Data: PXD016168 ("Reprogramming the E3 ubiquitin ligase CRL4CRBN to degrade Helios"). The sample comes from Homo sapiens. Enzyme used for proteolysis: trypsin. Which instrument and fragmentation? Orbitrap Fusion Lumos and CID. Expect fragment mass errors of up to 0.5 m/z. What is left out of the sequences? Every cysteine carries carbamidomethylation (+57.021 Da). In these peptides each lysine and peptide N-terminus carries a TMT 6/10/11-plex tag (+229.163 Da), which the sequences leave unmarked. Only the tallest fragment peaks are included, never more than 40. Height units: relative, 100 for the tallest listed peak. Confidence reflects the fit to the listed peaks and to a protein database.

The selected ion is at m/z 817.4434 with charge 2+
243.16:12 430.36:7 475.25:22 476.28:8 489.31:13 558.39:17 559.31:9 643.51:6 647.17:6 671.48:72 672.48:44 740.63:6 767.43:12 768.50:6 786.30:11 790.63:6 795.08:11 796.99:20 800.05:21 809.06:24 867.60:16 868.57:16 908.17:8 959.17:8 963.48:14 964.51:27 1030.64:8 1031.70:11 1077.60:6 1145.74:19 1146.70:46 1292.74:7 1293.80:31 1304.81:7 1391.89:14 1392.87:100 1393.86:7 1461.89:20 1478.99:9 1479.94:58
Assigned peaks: 243.16 is y2 | 430.36 is b2 | 489.31 is y4 | 558.39 is b3 | 643.51 is a4 | 671.48 is b4 | 740.63 is a5 | 767.43 is y6 | 768.50 is b5 | 867.60 is b6 | 963.48 is y8 | 1030.64 is b7 | 1145.74 is b8 | 1292.74 is b9 | 1391.89 is b10 | 1461.89 is b11-17 | 1478.99 is b11
Putative peptide: TVQIPVYDFVSH - confident, 99%
PTMs: only the fixed ones
Theoretical neutral mass: 1632.8714 Da
Error: +0.5 ppm
Intensity explained: 34%
Protein: Uridine-cytidine kinase 2 (UCK2, Q9BZX2)
Position in protein: 106-117
Organism: Homo sapiens